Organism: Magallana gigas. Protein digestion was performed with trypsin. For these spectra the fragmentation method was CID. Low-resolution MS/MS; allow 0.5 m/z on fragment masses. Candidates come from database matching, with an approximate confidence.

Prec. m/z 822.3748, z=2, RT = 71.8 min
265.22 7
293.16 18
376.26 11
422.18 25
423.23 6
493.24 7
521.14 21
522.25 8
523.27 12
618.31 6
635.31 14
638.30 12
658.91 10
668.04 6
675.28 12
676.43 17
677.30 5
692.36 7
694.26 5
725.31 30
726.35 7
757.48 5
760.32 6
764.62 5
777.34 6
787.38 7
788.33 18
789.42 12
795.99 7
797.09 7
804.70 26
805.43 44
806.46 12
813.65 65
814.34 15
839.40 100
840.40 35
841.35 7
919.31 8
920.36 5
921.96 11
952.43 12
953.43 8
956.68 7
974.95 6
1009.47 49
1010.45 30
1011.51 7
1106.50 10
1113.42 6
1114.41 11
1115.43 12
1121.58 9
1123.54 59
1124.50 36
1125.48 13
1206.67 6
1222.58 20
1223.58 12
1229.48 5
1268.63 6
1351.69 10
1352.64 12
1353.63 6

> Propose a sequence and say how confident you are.
YEEVNGINSDFTQK (prob. 90%)

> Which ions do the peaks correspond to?
839.40  y7
813.65  precursor-H2O^2+
1123.54  y10
1009.47  y9
805.43  b7
1124.50  y10 isotope
840.40  y7 isotope
725.31  y6
1010.45  y9 isotope
422.18  b3
521.14  b4
1222.58  y11
293.16  b2
788.33  b7-NH3
676.43  y12^2+
814.34  precursor-NH3^2+
635.31  b5
806.46  b7 isotope
952.43  y8
638.30  y5
675.28  b6-NH3
1223.58  y11 isotope
523.27  y4
1352.64  b12-NH3
789.42  b7-NH3 isotope
376.26  y3
1351.69  y12
1106.50  y10-NH3
1121.58  b10
522.25  b4 isotope
953.43  y8 isotope
919.31  b8
265.22  a2
787.38  b7-H2O
726.35  y6 isotope
493.24  a4
692.36  b6
1268.63  b11
618.31  b5-NH3
1353.63  b12-NH3 isotope
423.23  b3 isotope
777.34  a7
920.36  b8 isotope